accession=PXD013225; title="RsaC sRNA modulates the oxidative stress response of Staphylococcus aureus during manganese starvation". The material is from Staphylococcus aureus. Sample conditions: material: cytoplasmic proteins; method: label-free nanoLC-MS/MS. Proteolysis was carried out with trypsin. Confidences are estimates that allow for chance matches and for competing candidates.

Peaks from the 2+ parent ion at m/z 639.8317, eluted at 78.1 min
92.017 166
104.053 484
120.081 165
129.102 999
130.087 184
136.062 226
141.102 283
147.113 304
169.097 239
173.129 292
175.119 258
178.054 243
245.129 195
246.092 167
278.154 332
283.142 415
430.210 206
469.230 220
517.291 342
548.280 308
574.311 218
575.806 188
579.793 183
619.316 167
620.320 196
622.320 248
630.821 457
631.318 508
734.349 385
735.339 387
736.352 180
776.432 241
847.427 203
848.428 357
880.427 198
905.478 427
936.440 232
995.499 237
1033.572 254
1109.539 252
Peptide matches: {"MNKEQLEKMK": 0.99}
Modified residues: none | Bonds covered: 6 of 9 | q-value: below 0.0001 | From protein: Fructose-bisphosphate aldolase class 1 (fda, P67472) | Location: 1-10 | Organism: Staphylococcus aureus | Precursor neutral mass: 1277.649 Da
Fragment ions:
92.017 166 unassigned
104.053 484 M immonium
120.081 165 unassigned
129.102 999 y1-H2O
130.087 184 y1-NH3
136.062 226 unassigned
141.102 283 unassigned
147.113 304 y1
169.097 239 unassigned
173.129 292 unassigned
175.119 258 unassigned
178.054 243 unassigned
245.129 195 unassigned
246.092 167 b2
278.154 332 y2
283.142 415 unassigned
430.210 206 unassigned
469.230 220 unassigned
517.291 342 y8(2+)
548.280 308 unassigned
574.311 218 y9(2+)
575.806 188 unassigned
579.793 183 unassigned
619.316 167 unassigned
620.320 196 unassigned
622.320 248 unassigned
630.821 457 precursor-H2O(2+)
631.318 508 precursor-NH3(2+)
734.349 385 unassigned
735.339 387 unassigned
736.352 180 unassigned
776.432 241 y6
847.427 203 unassigned
848.428 357 unassigned
880.427 198 unassigned
905.478 427 y7
936.440 232 unassigned
995.499 237 unassigned
1033.572 254 y8
1109.539 252 unassigned